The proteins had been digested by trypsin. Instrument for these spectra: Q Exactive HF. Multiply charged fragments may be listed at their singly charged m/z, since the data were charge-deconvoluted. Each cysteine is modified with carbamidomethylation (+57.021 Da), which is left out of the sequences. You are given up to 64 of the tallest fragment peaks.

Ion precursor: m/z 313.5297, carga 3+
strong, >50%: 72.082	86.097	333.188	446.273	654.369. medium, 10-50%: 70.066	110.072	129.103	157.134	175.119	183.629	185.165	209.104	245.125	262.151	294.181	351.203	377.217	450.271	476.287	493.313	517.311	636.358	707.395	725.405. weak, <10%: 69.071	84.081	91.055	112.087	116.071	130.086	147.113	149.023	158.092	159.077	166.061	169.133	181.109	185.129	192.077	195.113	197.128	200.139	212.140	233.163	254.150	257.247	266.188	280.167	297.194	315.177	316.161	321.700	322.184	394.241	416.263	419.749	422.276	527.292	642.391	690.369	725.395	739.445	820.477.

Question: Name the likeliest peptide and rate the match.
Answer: AKPPVIASR (secure, 99%)

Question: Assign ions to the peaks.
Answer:
175.119  y1 +R
262.151  y2 +S
333.188  y3 +A
446.273  y4 +I
642.391  y6 +PV
321.700  y6^2
739.445  y7 +P
200.139  b2 +AK
297.194  b3 +P
394.241  b4 +P
493.313  b5 +V
158.092  y1-17
245.125  y2-17
315.177  y3-18
316.161  y3-17
280.167  b3-17
377.217  b4-17
476.287  b5-17
157.134  int IA-28
159.077  int AS
169.133  int PV-28
185.129  int IA
195.113  int PP
197.128  int PV
294.181  int PPV
422.276  int KPPV
70.066  immonium P
72.082  immonium V
84.081  immonium K-17
86.097  immonium L/I
112.087  immonium R-17

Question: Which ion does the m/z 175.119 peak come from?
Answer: You are looking at y1 at m/z 175.119, which corresponds to the last residue (R), charge 1+.

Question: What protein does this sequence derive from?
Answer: Uncharacterized protein (SMACR_00877, A0A8S8ZJP6), residues 302 to 310; it is shared, with other genes numbering 1.